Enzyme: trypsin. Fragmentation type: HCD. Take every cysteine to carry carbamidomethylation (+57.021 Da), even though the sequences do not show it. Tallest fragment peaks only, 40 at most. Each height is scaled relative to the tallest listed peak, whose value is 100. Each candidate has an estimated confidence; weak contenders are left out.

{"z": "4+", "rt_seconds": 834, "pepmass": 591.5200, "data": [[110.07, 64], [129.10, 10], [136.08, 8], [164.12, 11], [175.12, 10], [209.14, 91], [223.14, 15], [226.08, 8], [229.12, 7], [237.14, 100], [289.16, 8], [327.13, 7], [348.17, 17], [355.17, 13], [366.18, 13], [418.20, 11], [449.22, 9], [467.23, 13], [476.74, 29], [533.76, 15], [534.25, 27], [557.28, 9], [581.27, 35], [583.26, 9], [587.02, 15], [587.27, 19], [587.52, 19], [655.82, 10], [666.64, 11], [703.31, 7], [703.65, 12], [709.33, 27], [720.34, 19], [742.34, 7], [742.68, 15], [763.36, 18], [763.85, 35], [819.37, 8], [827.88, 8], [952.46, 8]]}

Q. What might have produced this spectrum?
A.
  HVETNQQSEKDN[Deamidated]NTYENRR (confident, 98%)

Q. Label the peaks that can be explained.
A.
110.07	imm(H)
136.08	imm(Y)
175.12	y_1
209.14	a_2
223.14	y_3^2+
229.12	VE internal
237.14	b_2
348.17	b_3-18
355.17	b_6^2+
366.18	b_3
449.22	b_4-18
467.23	b_4
476.74	y_7^2+
534.25	y_8^2+
557.28	y_4-17
581.27	b_5
587.02	precursor-18^4+
587.27	precursor-17^4+
587.52	precursor-17^4+ isotope
655.82	y_10^2+
666.64	y_16^3+
709.33	b_6
720.34	y_11^2+
742.68	y_18^3+
763.85	y_12^2+
827.88	y_13^2+
952.46	y_7